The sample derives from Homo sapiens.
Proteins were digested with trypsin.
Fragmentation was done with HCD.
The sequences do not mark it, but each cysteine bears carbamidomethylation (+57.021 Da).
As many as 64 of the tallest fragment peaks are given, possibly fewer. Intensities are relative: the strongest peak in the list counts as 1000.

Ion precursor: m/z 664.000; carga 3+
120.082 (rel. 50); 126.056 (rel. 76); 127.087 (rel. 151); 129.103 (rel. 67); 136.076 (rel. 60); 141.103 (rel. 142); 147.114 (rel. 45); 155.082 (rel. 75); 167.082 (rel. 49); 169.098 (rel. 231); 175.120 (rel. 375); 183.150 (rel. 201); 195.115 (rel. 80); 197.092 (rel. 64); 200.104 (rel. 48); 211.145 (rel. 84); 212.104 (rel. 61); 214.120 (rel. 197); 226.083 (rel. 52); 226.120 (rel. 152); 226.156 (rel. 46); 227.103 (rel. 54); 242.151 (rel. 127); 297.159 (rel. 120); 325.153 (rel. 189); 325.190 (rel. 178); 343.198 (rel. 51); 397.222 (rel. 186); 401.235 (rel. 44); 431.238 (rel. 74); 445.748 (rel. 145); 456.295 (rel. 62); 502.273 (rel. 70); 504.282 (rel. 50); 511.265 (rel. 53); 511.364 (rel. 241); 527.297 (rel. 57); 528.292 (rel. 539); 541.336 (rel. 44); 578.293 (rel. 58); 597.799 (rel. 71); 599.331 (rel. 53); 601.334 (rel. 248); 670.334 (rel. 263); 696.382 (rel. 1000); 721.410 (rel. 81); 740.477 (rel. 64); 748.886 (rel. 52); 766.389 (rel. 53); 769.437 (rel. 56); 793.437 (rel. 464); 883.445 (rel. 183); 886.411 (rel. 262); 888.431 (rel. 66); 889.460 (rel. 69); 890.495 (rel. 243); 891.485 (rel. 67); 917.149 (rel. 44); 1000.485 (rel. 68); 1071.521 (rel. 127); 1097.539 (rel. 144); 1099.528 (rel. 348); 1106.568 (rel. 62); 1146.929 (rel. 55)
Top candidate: VNPFRPGDSEPPPAPGAQR via the M+1 peak, probability 90%
Modified residues: none | Theoretical neutral mass: 1987.9864 Da | Intensity explained: 64% | Protein: Zyxin (ZYX, Q15942) | Location: 36-54 | Measured neutral mass: 1988.978 Da (M+1 peak)
Assigned peaks: 120.08 imm(F), 127.09 internal PG-CO, 141.10 internal PA-CO, 155.08 internal PG, 169.10 internal PA, 175.12 y1, 195.12 internal PP, 197.09 b2-NH3, 200.10 internal AQ, 212.10 internal NP, 214.12 b2, 226.12 internal APG, 227.10 internal EP, 297.16 internal APGA, 397.22 y8^2, 401.24 internal PFR, 431.24 y4, 445.75 y9^2, 511.27 y5-NH3, 528.29 y5, 599.33 y6, 670.33 internal PFRPGD, 696.38 y7, 766.39 y15^2, 793.44 y8, 883.45 b8, 890.50 y9, 1071.52 a10, 1099.53 b10, 1106.57 y11